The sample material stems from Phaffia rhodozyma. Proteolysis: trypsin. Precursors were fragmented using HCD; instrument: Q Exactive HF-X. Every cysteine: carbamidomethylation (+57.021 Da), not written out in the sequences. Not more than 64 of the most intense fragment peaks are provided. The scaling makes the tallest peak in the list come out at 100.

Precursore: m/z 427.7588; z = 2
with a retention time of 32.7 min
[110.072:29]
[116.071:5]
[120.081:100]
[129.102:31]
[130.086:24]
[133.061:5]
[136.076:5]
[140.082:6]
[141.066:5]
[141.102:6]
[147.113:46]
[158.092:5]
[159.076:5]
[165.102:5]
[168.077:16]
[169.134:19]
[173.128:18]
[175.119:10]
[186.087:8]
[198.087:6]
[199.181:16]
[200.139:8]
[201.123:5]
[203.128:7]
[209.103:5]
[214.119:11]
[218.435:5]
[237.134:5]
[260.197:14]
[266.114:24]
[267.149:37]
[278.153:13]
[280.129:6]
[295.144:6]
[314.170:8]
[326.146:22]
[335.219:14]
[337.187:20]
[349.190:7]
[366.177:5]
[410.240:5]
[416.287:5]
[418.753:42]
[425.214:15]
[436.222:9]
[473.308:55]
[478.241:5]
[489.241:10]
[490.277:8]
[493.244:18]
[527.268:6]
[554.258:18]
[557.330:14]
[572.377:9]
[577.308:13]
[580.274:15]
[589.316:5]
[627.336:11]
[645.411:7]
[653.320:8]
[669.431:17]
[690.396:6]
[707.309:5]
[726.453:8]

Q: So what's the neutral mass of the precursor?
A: Evaluating 2 × (m/z − 1.00728) gives 853.503 Da.

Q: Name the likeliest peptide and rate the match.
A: QGPVGGVLK (confidence 99%)

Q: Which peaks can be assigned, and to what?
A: 129.102 = y1-H2O+ | 130.086 = y1-NH3+ | 147.113 = y1+ | 158.092 = a2+ | 168.077 = b2-H2O+ | 186.087 = b2+ | 214.119 = int(VGG) | 260.197 = y2+ | 266.114 = b3-NH3+ | 335.219 = y7++ | 410.240 = int(PVGGV) | 416.287 = y4+ | 418.753 = prec-H2O++ | 473.308 = y5+ | 478.241 = b6-H2O+ | 572.377 = y6+ | 577.308 = b7-H2O+ | 669.431 = y7+ | 690.396 = b8-H2O+ | 726.453 = y8+
Likely also present: STHVEFSGSAMK, charge 3, m/z 427.54; its peaks: 278.153 = y2+ | 326.146 = b3+ | 349.190 = y3+ | 425.214 = b4+ | 436.222 = y4+ | 493.244 = y5+ | 554.258 = b5+ | 580.274 = y6+